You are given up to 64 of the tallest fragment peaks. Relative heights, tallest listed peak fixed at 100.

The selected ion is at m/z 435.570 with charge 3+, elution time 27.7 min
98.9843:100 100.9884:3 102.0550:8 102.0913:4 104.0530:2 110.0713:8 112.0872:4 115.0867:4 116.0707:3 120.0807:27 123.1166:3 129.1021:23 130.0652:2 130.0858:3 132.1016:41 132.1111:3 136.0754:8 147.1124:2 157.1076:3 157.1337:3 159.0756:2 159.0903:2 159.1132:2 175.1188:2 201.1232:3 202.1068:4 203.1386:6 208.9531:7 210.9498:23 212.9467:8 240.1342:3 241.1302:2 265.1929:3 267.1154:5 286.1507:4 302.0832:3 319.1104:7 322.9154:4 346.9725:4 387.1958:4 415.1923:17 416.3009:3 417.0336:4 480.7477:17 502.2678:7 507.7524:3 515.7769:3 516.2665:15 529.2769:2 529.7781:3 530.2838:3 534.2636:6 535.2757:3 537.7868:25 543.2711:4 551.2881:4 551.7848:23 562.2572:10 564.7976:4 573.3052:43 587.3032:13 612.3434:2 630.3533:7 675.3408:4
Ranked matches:
1) REEFLERAAAL, high
Explained intensity: 38%
Cleavages seen: 8 of 10
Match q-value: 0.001
Peak labels:
132.10  y1
203.14  y2
630.35  y6
286.15  b2
415.19  b3
562.26  b4
675.34  b5
480.75  b7^2+
516.27  b8^2+
551.78  b9^2+
587.30  b10^2+
612.34  y6-H2O
507.75  b8-NH3^2+
543.27  b9-NH3^2+
387.20  a3
534.26  a4
102.06  imm(E)
112.09  imm(R-NH3)
120.08  imm(F)

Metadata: The material is from Homo sapiens. Conditions of this sample: material: kidney tumour tissue; clinical group: renal cell carcinoma; extract: HLA class I immunopeptides (W6/32 immunoprecipitation); fraction: 4. Was there a digestion step? No, the peptides were measured without protease treatment. Data were collected on Q Exactive HF.